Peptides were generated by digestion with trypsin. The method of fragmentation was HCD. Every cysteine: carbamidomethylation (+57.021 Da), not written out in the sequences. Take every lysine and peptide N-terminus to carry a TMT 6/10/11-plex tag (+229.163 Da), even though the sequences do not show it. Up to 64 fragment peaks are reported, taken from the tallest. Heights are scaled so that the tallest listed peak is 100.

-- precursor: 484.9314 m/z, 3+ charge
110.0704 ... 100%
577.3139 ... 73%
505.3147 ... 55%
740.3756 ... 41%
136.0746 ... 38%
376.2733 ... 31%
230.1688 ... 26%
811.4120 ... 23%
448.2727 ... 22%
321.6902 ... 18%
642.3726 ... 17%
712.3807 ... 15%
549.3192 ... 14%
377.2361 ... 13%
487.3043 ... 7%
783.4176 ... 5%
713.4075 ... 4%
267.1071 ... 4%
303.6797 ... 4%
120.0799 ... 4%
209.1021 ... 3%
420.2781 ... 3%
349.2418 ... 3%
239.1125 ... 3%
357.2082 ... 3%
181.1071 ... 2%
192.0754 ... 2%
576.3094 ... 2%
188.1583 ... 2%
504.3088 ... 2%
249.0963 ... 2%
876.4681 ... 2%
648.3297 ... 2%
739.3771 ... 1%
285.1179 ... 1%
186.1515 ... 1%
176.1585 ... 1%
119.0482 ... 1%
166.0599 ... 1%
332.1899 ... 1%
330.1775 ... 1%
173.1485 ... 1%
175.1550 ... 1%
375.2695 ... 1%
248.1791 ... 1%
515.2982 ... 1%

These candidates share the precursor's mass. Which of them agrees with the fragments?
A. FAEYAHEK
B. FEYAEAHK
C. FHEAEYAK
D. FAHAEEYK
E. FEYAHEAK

A, which is FAEYAHEK. Ion types: b and y; matched: 12 for A, 5 for B, 2 for C, 3 for D and 5 for E.

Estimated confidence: 99%
Interpreted peaks:
- y1, 376.27
- y2, 505.31
- y3, 642.37
- y3^2, 321.69
- y4, 713.41
- y4^2, 357.21
- y5, 876.47
- b1, 377.24
- b2, 448.27
- b3, 577.31
- b4, 740.38
- b5, 811.41
- y2-H2O, 487.30
- a1, 349.24
- a2, 420.28
- a3, 549.32
- a4, 712.38
- a5, 783.42
- int. AH-CO, 181.11
- int. AH, 209.10
- int. HE-CO, 239.11
- int. HE-H2O, 249.10
- int. HE, 267.11
- Imm-H, 110.07
- Imm-F, 120.08
- Imm-Y, 136.07
- intact tag, 230.17